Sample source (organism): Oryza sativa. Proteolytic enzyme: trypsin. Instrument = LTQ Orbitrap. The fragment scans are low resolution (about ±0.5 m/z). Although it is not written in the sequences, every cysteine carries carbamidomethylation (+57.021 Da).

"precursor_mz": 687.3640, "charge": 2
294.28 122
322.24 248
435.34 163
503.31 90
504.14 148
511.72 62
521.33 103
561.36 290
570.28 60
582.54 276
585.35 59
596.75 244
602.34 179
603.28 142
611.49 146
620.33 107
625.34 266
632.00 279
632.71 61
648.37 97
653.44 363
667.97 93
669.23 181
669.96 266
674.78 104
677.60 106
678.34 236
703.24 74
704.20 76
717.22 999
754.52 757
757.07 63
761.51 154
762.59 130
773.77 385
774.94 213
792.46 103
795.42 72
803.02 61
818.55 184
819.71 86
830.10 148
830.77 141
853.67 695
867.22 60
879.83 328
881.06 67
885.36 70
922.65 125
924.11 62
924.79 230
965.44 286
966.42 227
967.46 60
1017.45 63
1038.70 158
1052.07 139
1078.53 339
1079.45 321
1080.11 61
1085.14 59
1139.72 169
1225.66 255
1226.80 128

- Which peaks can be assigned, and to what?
    322.24 y2 +FR
  435.34 y3 +I
  582.54 y4 +F
  653.44 y5 +A
  754.52 y6 +T
  853.67 y7 +V
  1038.70 y9 +NA
  1139.72 y10 +T
  570.28 y10^2
  521.33 b5
  620.33 b6 +V
  792.46 b8 +TA
  503.31 b5-18
  602.34 b6-18
  678.34 prec-18^2

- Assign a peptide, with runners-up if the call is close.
  YATNAVTAFIFR
Probability: 0.99

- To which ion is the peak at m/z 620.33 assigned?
  It is b6 at m/z 620.33: the first 6 residues (YATNAV), charge 1+.

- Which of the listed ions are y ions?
  y2, y3, y4, y5, y6, y7, y9 and y10.

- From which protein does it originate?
  Os12g0236500 protein (Os12g0236500, A0A8J8XKR6), residues 383 to 394.

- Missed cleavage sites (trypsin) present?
  The peptide contains none.